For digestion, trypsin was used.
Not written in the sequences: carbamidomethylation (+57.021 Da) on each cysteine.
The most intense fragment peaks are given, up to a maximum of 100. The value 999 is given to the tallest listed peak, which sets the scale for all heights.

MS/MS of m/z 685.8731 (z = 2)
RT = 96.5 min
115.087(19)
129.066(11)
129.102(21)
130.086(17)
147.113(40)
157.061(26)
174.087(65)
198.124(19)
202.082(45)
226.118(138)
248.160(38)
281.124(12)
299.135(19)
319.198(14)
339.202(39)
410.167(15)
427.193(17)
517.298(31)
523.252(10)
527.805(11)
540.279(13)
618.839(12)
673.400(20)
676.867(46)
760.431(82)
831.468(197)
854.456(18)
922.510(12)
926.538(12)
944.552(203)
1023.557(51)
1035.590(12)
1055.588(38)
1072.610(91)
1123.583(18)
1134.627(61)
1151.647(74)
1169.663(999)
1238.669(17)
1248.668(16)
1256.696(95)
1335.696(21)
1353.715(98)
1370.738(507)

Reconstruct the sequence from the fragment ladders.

The neutral mass calculated from the precursor m/z 685.8731 and charge 2+ is 1369.732 Da.

y series, read from the C-terminus, beginning at water plus a proton (19.018):
y1 147.113: +128.095 = K
y2 248.160: +101.047 = T
y3 319.198: +71.038 = A
y5 517.298: +198.100 = a mass that would fit P + T
y6 673.400: +156.102 = R
y7 760.431: +87.031 = S
y8 831.468: +71.037 = A
y9 944.552: +113.084 = L/I
y10 1072.610: +128.058 = Q
y11 1169.663: +97.053 = P
y12 1256.696: +87.033 = S
Remainder from the last y ion to MH+: 114.04 = N

b series read N-terminus first; origin at a proton (1.007):
b2 202.082: +201.075 = a mass that would fit N + S
b3 299.135: +97.053 = P
b4 427.193: +128.058 = Q
b5 540.279: +113.086 = L/I
b ion 854.456: +314.177 = a mass that would fit K + W
b ion 1123.583: +269.127 = residues left unassigned
Step from the last b ion to MH+ less water: 229.15 = a mass that would fit K + T

The steps fix NSPQLASR[198.100 Da]ATK, where a mass stands for residues that they leave open. Leu and Ile weigh the same, so both are written L.

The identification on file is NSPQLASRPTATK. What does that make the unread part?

PT weighs 198.100, for the gap of 198.100.
The whole peptide comes to 1369.731 Da, against 1369.732 measured.

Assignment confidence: 0.99
Fragment ions: {"y1-18": 129.10, "y1-17": 130.09, "y1": 147.11, "a2": 174.09, "int PQ-28": 198.12, "b2": 202.08, "int PQ": 226.12, "y2": 248.16, "b3-18": 281.12, "b3": 299.14, "y3": 319.20, "int PQL": 339.20, "b4-17": 410.17, "b4": 427.19, "y5": 517.30, "b5-17": 523.25, "y10-18^2": 527.81, "b5": 540.28, "y6": 673.40, "prec-18^2": 676.87, "y7": 760.43, "y8": 831.47, "b8": 854.46, "y9-18": 926.54, "y9": 944.55, "y10-17": 1055.59, "y10": 1072.61, "b11": 1123.58, "y11-18": 1151.65, "y11": 1169.66, "y12": 1256.70, "prec": 1370.74}